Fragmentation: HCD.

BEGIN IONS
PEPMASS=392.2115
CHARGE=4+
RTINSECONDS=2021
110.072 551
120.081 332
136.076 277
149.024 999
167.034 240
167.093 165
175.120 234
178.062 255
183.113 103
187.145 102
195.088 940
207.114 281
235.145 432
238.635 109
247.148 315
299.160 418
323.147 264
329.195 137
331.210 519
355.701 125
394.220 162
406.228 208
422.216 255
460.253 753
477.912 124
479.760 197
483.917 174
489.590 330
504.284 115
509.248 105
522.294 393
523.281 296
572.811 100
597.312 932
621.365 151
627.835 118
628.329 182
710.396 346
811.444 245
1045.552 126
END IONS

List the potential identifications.
1. VGHQVSFTLHEGVR	99%

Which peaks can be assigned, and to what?
- imm H, 110.072
- imm F, 120.081
- int. GH-28, 167.093
- y1, 175.120
- int. GH, 195.088
- y5^2+, 299.160
- int. GHQ, 323.147
- y3, 331.210
- y6^2+, 355.701
- a4, 394.220
- y7^2+, 406.228
- b4, 422.216
- y4, 460.253
- y8^2+, 479.760
- y13^3+, 489.590
- y9^2+, 523.281
- y10^2+, 572.811
- y5, 597.312
- y11-18^2+, 627.835
- y11-17^2+, 628.329
- y6, 710.396
- y7, 811.444
- y9, 1045.552

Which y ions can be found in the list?
y1, y3, y4, y5, y6, y7, y8, y9, y10 and y13.